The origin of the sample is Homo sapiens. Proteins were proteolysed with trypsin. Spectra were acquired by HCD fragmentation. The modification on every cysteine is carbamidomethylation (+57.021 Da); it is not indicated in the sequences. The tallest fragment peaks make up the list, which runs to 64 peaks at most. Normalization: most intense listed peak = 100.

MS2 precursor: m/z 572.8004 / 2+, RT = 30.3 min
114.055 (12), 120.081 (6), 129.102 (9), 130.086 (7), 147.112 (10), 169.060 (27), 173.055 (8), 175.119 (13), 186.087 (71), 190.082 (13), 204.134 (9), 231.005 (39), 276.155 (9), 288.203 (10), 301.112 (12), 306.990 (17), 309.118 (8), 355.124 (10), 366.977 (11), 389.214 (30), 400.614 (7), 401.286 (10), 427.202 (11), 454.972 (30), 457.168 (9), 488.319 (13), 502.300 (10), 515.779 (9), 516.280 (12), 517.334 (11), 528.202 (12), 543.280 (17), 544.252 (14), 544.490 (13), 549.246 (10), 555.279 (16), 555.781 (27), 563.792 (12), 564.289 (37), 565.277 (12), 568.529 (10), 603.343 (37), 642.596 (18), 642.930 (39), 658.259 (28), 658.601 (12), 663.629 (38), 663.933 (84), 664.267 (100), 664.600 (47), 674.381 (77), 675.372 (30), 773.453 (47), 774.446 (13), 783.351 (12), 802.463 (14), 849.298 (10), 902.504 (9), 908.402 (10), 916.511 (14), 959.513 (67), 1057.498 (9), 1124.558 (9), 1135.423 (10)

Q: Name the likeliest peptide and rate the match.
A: GQGEVATIANGK (0.99)

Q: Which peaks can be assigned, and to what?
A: 129.102: y1-H2O, 130.086: y1-NH3, 147.112: y1, 169.060: b2-NH3, 186.087: b2, 204.134: y2, 355.124: b4-NH3, 389.214: y4, 502.300: y5, 563.792: p-H2O 2+, 564.289: p-NH3 2+, 603.343: y6, 674.381: y7, 773.453: y8, 959.513: y10

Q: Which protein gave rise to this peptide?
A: C-Jun-amino-terminal kinase-interacting protein 3 (MAPK8IP3, Q9UPT6), residues 874 to 885.

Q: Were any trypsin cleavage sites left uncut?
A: It has none.